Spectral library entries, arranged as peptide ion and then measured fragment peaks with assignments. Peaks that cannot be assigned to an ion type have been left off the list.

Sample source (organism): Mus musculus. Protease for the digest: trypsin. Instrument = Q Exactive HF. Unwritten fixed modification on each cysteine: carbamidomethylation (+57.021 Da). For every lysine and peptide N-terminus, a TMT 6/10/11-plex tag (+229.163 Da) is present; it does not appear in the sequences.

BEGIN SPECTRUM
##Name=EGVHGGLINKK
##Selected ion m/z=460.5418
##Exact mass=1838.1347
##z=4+
143.118;7 "internal GL-CO",
171.113;6 "internal GL",
195.088;6 "internal HG",
228.135;9 "internal IN",
230.171;100 "tag ion",
326.685;24 "b(4) 2+",
331.218;7 "a(1)",
355.195;16 "b(5) 2+",
359.213;21 "b(1)",
376.276;43 "y(1)",
383.706;23 "b(6) 2+",
388.239;6 "a(2)",
416.235;74 "b(2)",
424.292;12 "y(3) 2+",
480.834;12 "y(4) 2+",
487.308;79 "a(3)",
515.303;83 "b(3)",
565.888;9 "y(6) 2+",
594.398;29 "y(7) 2+",
766.405;5 "b(6)",
847.578;5 "y(3)"
END SPECTRUM
Assignment confidence: firm

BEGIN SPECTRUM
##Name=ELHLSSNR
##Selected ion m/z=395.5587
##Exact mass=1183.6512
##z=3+
158.093;19 "y(1)-NH3",
175.119;51 "y(1)",
230.170;93 "tag ion",
272.135;12 "y(2)-NH3",
305.182;5 "b(3) 2+",
331.218;26 "a(1)",
359.168;5 "y(3)-NH3",
359.213;100 "b(1)",
376.194;7 "y(3)",
444.302;25 "a(2)",
446.199;6 "y(4)-NH3",
463.226;40 "y(4)",
472.297;62 "b(2)",
576.311;24 "y(5)",
581.362;8 "a(3)",
609.356;9 "b(3)"
END SPECTRUM
Assignment confidence: firm

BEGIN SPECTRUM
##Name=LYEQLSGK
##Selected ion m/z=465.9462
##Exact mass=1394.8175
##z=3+
136.076;21 "imm(Y)",
145.061;4 "internal SG",
230.170;100 "tag ion",
315.259;30 "a(1)",
343.254;92 "b(1)",
376.276;35 "y(1)",
433.297;74 "y(2)",
478.323;17 "a(2)",
502.319;2 "y(3)-H2O",
506.318;93 "b(2)",
520.329;94 "y(3)",
607.365;24 "a(3)",
615.402;2 "y(4)-H2O",
633.414;12 "y(4)",
635.360;76 "b(3)",
735.424;15 "a(4)",
746.391;1 "b(4)-NH3",
763.419;36 "b(4)"
END SPECTRUM
Assignment confidence: firm

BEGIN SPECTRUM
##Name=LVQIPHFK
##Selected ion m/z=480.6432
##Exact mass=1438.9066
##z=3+
120.081;21 "imm(F)",
207.124;16 "internal PH-CO",
230.170;63 "tag ion",
235.119;22 "internal PH",
285.134;4 "internal HF",
315.259;11 "a(1)",
330.705;18 "y(3) 2+",
343.254;50 "b(1)",
376.276;63 "y(1)",
414.328;5 "a(2)",
442.323;60 "b(2)",
523.345;70 "y(2)",
542.386;13 "a(3)",
570.382;100 "b(3)",
660.406;19 "y(3)",
683.466;16 "b(4)",
757.457;17 "y(4)"
END SPECTRUM
Assignment confidence: firm